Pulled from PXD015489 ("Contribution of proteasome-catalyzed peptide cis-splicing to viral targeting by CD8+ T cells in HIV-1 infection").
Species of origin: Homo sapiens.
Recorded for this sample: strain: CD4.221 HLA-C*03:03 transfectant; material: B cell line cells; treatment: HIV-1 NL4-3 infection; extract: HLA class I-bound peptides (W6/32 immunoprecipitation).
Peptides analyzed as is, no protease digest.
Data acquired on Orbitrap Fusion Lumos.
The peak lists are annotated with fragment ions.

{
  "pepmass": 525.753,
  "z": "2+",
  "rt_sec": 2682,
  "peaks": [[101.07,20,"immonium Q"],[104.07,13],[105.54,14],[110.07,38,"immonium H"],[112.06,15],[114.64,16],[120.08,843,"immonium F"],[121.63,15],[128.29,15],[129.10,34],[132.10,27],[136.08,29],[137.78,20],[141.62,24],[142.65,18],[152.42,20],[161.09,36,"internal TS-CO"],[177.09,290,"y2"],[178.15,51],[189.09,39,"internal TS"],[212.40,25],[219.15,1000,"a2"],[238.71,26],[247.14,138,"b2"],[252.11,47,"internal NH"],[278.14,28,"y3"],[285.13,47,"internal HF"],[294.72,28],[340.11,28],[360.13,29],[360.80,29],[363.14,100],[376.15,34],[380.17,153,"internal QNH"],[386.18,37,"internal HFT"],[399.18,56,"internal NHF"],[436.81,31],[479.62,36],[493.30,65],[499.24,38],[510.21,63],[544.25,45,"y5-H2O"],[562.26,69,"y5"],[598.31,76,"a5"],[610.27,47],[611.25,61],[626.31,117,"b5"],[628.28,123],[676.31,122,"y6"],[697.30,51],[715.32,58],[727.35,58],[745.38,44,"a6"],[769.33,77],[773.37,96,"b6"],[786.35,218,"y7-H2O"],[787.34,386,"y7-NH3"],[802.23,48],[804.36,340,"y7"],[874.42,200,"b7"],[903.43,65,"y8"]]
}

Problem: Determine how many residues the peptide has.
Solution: Residue count: 9.

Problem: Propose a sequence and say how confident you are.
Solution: FVQNHFTSA (high, 99%)